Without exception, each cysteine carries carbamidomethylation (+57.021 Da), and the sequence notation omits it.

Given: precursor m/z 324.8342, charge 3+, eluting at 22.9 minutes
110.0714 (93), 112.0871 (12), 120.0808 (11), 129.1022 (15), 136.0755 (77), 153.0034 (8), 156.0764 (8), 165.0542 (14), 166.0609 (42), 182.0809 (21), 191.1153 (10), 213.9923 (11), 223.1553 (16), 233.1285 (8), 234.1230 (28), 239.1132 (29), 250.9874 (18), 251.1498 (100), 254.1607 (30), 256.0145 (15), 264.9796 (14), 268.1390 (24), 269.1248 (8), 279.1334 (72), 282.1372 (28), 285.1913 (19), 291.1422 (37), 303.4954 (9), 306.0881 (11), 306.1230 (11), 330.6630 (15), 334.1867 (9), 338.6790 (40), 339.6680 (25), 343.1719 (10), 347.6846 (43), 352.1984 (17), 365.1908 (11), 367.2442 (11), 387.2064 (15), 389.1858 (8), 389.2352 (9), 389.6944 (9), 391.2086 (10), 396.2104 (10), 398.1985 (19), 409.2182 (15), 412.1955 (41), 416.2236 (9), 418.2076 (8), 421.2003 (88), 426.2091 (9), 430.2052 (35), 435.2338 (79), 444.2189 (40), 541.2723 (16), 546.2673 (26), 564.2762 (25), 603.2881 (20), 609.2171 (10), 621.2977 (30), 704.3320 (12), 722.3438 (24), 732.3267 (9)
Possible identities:
1. IHTGERPY, 70%
2. LHTGERPY, 30%
Leucine and isoleucine cannot be told apart here.
Neutral mass: 971.481 Da
Peak identities for the first candidate: 251.1498 (b2) | 110.0714 (immonium H) | 421.2003 (y7-H2O(2+)) | 435.2338 (y3) | 136.0755 (immonium Y) | 279.1334 (y2) | 347.6846 (b6(2+)) | 444.2189 (internal-TGER) | 338.6790 (b6-H2O(2+)) | 430.2052 (y7(2+)) | 621.2977 (y5) | 254.1607 (internal-RP) | 239.1132 (internal-HT) | 546.2673 (y4-H2O) | 564.2762 (y4) | 722.3438 (y6) | 182.0809 (y1) | 603.2881 (y5-H2O) | 352.1984 (b3) | 223.1553 (a2) | 409.2182 (b4) | 387.2064 (b7-H2O(2+)) | 112.0871 (immonium R-NH3) | 704.3320 (y6-H2O) | 396.2104 (b7(2+)) | 343.1719 (internal-GER) | 391.2086 (b4-H2O) | 334.1867 (b3-H2O) | 418.2076 (y3-NH3)

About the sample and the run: The specimen is from Homo sapiens. Method used for fragmentation: HCD.